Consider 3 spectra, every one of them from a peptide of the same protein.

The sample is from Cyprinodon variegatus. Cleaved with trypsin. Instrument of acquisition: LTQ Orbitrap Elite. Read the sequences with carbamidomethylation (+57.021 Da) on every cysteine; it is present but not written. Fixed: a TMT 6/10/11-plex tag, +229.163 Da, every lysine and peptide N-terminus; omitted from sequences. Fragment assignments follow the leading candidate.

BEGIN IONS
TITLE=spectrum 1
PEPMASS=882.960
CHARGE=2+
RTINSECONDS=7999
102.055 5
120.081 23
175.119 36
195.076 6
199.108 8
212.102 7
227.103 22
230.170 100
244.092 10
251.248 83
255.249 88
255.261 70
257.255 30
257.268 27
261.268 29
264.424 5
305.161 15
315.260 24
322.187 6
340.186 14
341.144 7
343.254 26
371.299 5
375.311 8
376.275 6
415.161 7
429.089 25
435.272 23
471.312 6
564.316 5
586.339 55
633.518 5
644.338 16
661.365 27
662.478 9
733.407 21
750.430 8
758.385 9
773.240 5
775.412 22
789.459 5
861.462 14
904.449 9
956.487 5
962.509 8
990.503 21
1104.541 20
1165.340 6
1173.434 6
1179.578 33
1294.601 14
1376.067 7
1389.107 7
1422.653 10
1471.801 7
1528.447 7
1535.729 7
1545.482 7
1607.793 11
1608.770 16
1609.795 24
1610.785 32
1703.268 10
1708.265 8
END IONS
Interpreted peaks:
175.119,y1
322.187,y2
435.272,y3
564.316,y4
661.365,y5
775.412,y6
904.449,y7
1179.578,y9
1294.601,y10
1422.653,y11
343.254,b1
471.312,b2
586.339,b3
733.407,b4
861.462,b5
990.503,b6
1104.541,b7
305.161,y2-NH3
644.338,y5-NH3
758.385,y6-NH3
315.260,a1
962.509,a6
340.186,internal-PEL
341.144,internal-ENP
102.055,immonium E
120.081,immonium F
230.170,tag ion
Peptide candidates:
#1 LQDFQENPELFR, probability 99%

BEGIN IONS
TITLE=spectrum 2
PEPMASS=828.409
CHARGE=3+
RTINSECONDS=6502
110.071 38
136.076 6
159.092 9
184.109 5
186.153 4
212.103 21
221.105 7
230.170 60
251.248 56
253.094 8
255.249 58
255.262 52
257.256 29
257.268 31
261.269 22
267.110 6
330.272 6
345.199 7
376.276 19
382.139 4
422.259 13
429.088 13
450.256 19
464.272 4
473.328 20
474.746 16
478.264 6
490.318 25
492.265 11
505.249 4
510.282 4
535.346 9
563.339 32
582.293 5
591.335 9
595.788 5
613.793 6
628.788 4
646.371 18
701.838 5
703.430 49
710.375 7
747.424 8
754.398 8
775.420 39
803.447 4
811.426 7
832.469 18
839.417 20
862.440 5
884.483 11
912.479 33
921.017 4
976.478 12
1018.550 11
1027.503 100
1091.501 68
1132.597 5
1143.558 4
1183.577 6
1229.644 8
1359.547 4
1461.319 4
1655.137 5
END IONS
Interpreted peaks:
376.276,y1
490.318,y2
703.430,y5
832.469,y6
1018.550,y7
1132.597,y8
1229.644,y9
450.256,b2
563.339,b3
710.375,b4
839.417,b5
976.478,b6
1091.501,b7
775.420,b5-CH4SO
912.479,b6-CH4SO
1027.503,b7-CH4SO
422.259,a2
535.346,a3
811.426,a5
110.071,immonium H
136.076,immonium Y
159.092,immonium W
230.170,tag ion
Peptide candidates:
#1 GYLM[+15.9949]EHDYPNWEGGVNK, probability 99%

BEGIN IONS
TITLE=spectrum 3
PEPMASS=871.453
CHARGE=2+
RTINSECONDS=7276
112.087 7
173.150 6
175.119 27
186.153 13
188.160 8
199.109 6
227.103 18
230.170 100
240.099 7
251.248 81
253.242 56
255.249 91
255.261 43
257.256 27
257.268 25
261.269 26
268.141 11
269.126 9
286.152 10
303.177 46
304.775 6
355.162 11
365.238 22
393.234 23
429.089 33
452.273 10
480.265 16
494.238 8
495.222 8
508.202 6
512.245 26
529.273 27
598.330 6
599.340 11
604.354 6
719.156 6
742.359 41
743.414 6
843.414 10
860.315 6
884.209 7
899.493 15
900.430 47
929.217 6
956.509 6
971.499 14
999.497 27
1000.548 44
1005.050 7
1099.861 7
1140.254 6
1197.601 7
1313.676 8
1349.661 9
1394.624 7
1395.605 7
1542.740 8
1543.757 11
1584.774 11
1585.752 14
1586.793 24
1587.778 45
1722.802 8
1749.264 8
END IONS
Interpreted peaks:
175.119,y1
303.177,y2
529.273,y4
899.493,y8
1000.548,y9
1349.661,y12
393.234,b1
480.265,b2
742.359,b4
843.414,b5
900.430,b6
999.497,b7
286.152,y2-NH3
512.245,y4-NH3
365.238,a1
452.273,a2
599.340,a3
971.499,a7
355.162,internal-PEQ
112.087,immonium R-NH3
230.170,tag ion
Peptide candidates:
#1 YSFDTGVLTPEQR, probability 99%

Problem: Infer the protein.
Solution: Phytanoyl-CoA dioxygenase, peroxisomal (A0A3Q2DMJ9).

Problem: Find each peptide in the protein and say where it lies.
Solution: YSFDTGVLTPEQR (42-54), LQDFQENPELFR (117-128), GYLMEHDYPNWEGGVNK (211-227).

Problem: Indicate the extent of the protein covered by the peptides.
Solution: The peptides cover 42 of the 333 residues, i.e. 13%.